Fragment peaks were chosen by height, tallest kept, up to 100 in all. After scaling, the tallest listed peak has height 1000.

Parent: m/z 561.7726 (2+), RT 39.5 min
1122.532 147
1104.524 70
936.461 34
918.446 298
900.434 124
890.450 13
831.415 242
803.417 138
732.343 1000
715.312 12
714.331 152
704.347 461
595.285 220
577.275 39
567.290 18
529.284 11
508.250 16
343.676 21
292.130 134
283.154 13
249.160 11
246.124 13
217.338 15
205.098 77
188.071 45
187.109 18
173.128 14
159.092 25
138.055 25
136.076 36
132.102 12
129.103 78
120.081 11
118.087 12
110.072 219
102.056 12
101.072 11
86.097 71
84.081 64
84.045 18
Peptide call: RTYSSHVSW (0.99)
Modifications: none
Formula: C50H71N15O15
Monoisotopic mass: 1121.5254 Da
Mass error: +4.7 ppm
Share of listed intensity explained: 86%
Bond coverage: 5 of 8
Observed mass: 1121.531 Da
Annotated peaks:
110.072	H immonium
136.076	Y immonium
159.092	W immonium
187.109	VS internal
205.098	y1
292.130	y2
508.250	b4
567.290	a5
577.275	b5-H2O
595.285	b5
704.347	a6
714.331	b6-H2O
715.312	b6-NH3
732.343	b6
803.417	a7
831.415	b7
890.450	a8
900.434	b8-H2O
918.446	b8
1122.532	precursor

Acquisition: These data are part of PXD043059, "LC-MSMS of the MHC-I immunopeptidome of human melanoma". Species sampled: Homo sapiens. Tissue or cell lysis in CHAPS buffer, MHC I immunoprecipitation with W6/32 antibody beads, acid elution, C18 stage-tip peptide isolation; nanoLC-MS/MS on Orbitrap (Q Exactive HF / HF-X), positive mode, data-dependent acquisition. Sample conditions: extract: MHC class I immunoprecipitated peptides. Enzyme: none (no digestion step).